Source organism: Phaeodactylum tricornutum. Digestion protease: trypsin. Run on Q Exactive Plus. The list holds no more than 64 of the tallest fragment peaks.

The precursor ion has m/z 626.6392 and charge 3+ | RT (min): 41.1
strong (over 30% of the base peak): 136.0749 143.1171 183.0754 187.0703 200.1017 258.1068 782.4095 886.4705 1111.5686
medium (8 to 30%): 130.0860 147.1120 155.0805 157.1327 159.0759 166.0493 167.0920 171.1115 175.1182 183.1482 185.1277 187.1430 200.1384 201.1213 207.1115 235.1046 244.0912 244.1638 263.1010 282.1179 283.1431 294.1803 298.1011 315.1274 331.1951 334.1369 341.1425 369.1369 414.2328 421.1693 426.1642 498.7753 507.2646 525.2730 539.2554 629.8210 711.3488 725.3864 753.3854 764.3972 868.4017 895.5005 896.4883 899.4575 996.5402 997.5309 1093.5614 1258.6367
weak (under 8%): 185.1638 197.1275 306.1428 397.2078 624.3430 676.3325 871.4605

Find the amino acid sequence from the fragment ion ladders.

The precursor's neutral mass is 1876.896 Da, given m/z 626.6392 and charge 3+.

Reading the y ions from the C-terminus, with water plus a proton (19.018) as the start:
y1 147.1120: +128.0942 = K
y2 244.1638: +97.0518 = P
y3 331.1951: +87.0313 = S
y4 525.2730: +194.0779 = H(+57.02)
y5 624.3430: +99.0700 = V
y6 725.3864: +101.0434 = T
y7 782.4095: +57.0231 = G
y8 895.5005: +113.0910 = L/I
y9 996.5402: +101.0397 = T
y10 1111.5686: +115.0284 = D
y11 1258.6367: +147.0681 = F
Remaining mass between the last y ion and MH+: 619.27 = an unassigned stretch

b ions, from the N-terminus, starting at a proton (1.007):
b2 200.1017: +199.0944 = tentatively A + Q, order unknown
b3 315.1274: +115.0257 = D

From b 315.1274, y 1258.6367 and the neutral mass: 305.15 = an unassigned stretch

Together the steps give <gap 199.0944>D<gap 305.15>FDTLGTVH[Carbamidomethyl]SPK, with each open stretch written as its mass. I and L are not distinguished.

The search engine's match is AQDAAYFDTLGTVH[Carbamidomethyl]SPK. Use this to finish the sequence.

199.0944: AQ, 199.096 by calculation
305.15: AAY, 305.138 by calculation
Whole peptide: calculated 1876.896 Da, measured 1876.896.

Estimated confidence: probable
Fragment annotation:
* 147.1120 = y1
* 244.1638 = y2
* 331.1951 = y3
* 525.2730 = y4
* 624.3430 = y5
* 725.3864 = y6
* 782.4095 = y7
* 895.5005 = y8
* 996.5402 = y9
* 498.7753 = y9++
* 1111.5686 = y10
* 1258.6367 = y11
* 629.8210 = y11++
* 711.3488 = y12++
* 200.1017 = b2
* 315.1274 = b3
* 130.0860 = y1-NH3
* 507.2646 = y4-H2O
* 764.3972 = y7-H2O
* 1093.5614 = y10-H2O
* 183.0754 = b2-NH3
* 298.1011 = b3-NH3
* 369.1369 = b4-NH3
* 143.1171 = int(LG-CO)
* 159.0759 = int(GT)
* 171.1115 = int(LG)
* 187.0703 = int(DA)
* 201.1213 = int(TV)
* 207.1115 = int(AY-CO)
* 235.1046 = int(AY)
* 244.0912 = int(QD)
* 258.1068 = int(DAA)
* 263.1010 = int(FD)
* 282.1179 = int(H[Carbamidomethyl]S)
* 306.1428 = int(AAY)
* 421.1693 = int(DAAY)
* 426.1642 = int(YFD)
* 136.0749 = immonium Y